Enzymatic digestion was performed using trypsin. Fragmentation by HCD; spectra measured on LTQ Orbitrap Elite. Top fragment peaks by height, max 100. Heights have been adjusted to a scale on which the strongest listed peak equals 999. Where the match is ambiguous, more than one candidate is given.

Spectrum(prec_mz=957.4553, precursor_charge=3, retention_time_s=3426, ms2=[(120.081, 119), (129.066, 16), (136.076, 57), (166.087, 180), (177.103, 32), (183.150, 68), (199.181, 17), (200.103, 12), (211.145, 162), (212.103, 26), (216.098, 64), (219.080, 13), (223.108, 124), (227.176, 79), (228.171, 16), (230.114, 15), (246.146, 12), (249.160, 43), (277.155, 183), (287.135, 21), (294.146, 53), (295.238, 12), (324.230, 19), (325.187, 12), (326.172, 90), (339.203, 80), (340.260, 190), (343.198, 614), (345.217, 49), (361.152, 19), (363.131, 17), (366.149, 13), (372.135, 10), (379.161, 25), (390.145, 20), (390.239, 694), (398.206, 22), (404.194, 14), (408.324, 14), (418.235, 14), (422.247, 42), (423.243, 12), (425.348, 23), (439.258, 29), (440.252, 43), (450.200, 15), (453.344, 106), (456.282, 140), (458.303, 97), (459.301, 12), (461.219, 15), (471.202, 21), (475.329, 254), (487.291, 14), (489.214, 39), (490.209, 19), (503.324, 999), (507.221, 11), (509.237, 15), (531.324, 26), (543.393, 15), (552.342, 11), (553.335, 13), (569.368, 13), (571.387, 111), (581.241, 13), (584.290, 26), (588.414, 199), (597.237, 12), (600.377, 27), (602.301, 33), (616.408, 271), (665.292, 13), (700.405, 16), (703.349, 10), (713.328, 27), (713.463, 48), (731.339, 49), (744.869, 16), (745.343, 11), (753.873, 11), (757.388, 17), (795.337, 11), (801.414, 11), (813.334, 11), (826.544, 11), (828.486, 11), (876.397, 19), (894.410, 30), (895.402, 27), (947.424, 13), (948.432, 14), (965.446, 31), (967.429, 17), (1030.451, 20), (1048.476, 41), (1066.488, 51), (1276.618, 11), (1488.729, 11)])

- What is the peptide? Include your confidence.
  AGTC(+57.02)VLEYATPLQTLFAM(+15.99)SQYSQAGF (prob. 95%)

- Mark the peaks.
  120.081 -> imm. F, 129.066 -> b2, 136.076 -> imm. Y, 166.087 -> y1, 212.103 -> b3-H2O, 223.108 -> y2, 230.114 -> b3, 294.146 -> y3, 372.135 -> b4-H2O, 390.145 -> b4, 404.194 -> y4-H2O, 461.219 -> a5, 471.202 -> b5-H2O, 489.214 -> b5, 509.237 -> y5, 584.290 -> b6-H2O, 602.301 -> b6, 703.349 -> a7, 713.328 -> b7-H2O, 731.339 -> b7, 876.397 -> b8-H2O, 894.410 -> b8, 947.424 -> b9-H2O, 948.432 -> b9-H2O 13C, 965.446 -> b9, 1048.476 -> b10-H2O, 1066.488 -> b10, 1276.618 -> b12

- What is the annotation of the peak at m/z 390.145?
  mz=390.145; ion=b4; description=the first 4 residues (AGTC), charge 1+

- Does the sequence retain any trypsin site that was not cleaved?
  It has none.

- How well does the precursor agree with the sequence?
  Calculation gives m/z 957.4507, hence an error of +4.8 ppm.